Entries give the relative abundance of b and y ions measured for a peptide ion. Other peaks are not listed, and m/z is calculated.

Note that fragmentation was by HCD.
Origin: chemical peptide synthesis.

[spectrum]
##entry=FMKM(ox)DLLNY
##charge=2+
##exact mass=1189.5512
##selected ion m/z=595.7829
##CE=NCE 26
|| m/z || RA || Annotation ||
|| 182.081 || 65 || y1+ ||
|| 296.124 || 95 || y2+ ||
|| 391.682 || 14 || b6++ ||
|| 407.211 || 6 || b3+ ||
|| 409.208 || 10 || y3+ ||
|| 448.224 || 19 || b7++ ||
|| 505.246 || 56 || b8++ ||
|| 554.247 || 7 || b4+ ||
|| 669.273 || 16 || b5+ ||
|| 782.358 || 57 || b6+ ||
|| 784.355 || 3 || y6+ ||
|| 895.442 || 100 || b7+ ||
|| 912.450 || 24 || y7+ ||
|| 1009.485 || 31 || b8+ ||
|| 1043.490 || 10 || y8+ ||

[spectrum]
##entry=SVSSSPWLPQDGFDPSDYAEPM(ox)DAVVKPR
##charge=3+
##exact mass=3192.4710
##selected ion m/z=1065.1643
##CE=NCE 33
|| m/z || RA || Annotation ||
|| 175.119 || 20 || y1+ ||
|| 187.108 || 52 || b2+ ||
|| 272.172 || 76 || y2+ ||
|| 274.140 || 21 || b3+ ||
|| 335.224 || 4 || y6++ ||
|| 400.267 || 47 || y3+ ||
|| 448.204 || 5 || b5+ ||
|| 499.335 || 31 || y4+ ||
|| 514.781 || 48 || y9++ ||
|| 598.404 || 19 || y5+ ||
|| 669.441 || 61 || y6+ ||
|| 731.336 || 9 || b7+ ||
|| 784.468 || 16 || y7+ ||
|| 844.420 || 12 || b8+ ||
|| 845.909 || 24 || y15++ ||
|| 903.422 || 7 || y16++ ||
|| 931.503 || 7 || y8+ ||
|| 1005.467 || 12 || y18++ ||
|| 1028.556 || 100 || y9+ ||
|| 1062.981 || 9 || y19++ ||
|| 1127.010 || 6 || y20++ ||
|| 1157.598 || 21 || y10+ ||
|| 1175.536 || 78 || y21++ ||
|| 1228.635 || 20 || y11+ ||
|| 1232.078 || 12 || y22++ ||
|| 1373.645 || 11 || y24++ ||
|| 1391.699 || 21 || y12+ ||
|| 1506.726 || 8 || y13+ ||
|| 1690.811 || 37 || y15+ ||

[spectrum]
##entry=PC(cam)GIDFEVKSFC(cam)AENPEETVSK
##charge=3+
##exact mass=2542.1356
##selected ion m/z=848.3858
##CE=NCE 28
|| m/z || RA || Annotation ||
|| 147.113 || 23 || y1+ ||
|| 234.145 || 66 || y2+ ||
|| 258.091 || 96 || b2+ ||
|| 315.112 || 42 || b3+ ||
|| 333.213 || 18 || y3+ ||
|| 395.203 || 6 || y7++ ||
|| 428.196 || 49 || b4+ ||
|| 434.261 || 32 || y4+ ||
|| 543.223 || 52 || b5+ ||
|| 563.304 || 14 || y5+ ||
|| 567.268 || 16 || b10++ ||
|| 632.280 || 6 || y11++ ||
|| 690.292 || 14 || b6+ ||
|| 692.346 || 7 || y6+ ||
|| 720.818 || 5 || b12++ ||
|| 789.399 || 100 || y7+ ||
|| 813.377 || 55 || y14++ ||
|| 819.334 || 40 || b7+ ||
|| 820.858 || 12 || b14++ ||
|| 862.912 || 18 || y15++ ||
|| 877.879 || 23 || b15++ ||
|| 903.442 || 50 || y8+ ||
|| 918.403 || 59 || b8+ ||
|| 927.433 || 8 || y16++ ||
|| 990.927 || 5 || b17++ ||
|| 1000.967 || 28 || y17++ ||
|| 1032.484 || 30 || y9+ ||
|| 1058.481 || 36 || y18++ ||
|| 1103.521 || 32 || y10+ ||
|| 1115.023 || 9 || y19++ ||
|| 1143.533 || 61 || y20++ ||
|| 1223.549 || 29 || y21++ ||
|| 1263.552 || 36 || y11+ ||
|| 1410.621 || 19 || y12+ ||
|| 1497.653 || 51 || y13+ ||
|| 1625.748 || 12 || y14+ ||
|| 1754.751 || 6 || b15+ ||

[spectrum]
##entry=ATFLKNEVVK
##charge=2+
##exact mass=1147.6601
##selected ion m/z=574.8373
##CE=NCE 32
|| m/z || RA || Annotation ||
|| 147.113 || 74 || y1+ ||
|| 173.092 || 33 || b2+ ||
|| 246.181 || 45 || y2+ ||
|| 320.160 || 26 || b3+ ||
|| 345.250 || 12 || y3+ ||
|| 358.719 || 6 || y6++ ||
|| 402.716 || 5 || b7++ ||
|| 415.261 || 18 || y7++ ||
|| 433.245 || 13 || b4+ ||
|| 474.292 || 7 || y4+ ||
|| 488.795 || 94 || y8++ ||
|| 539.319 || 54 || y9++ ||
|| 561.340 || 3 || b5+ ||
|| 588.335 || 45 || y5+ ||
|| 675.382 || 6 || b6+ ||
|| 716.430 || 100 || y6+ ||
|| 804.425 || 39 || b7+ ||
|| 829.514 || 72 || y7+ ||
|| 903.493 || 35 || b8+ ||
|| 976.583 || 55 || y8+ ||
|| 1002.562 || 12 || b9+ ||
|| 1077.630 || 2 || y9+ ||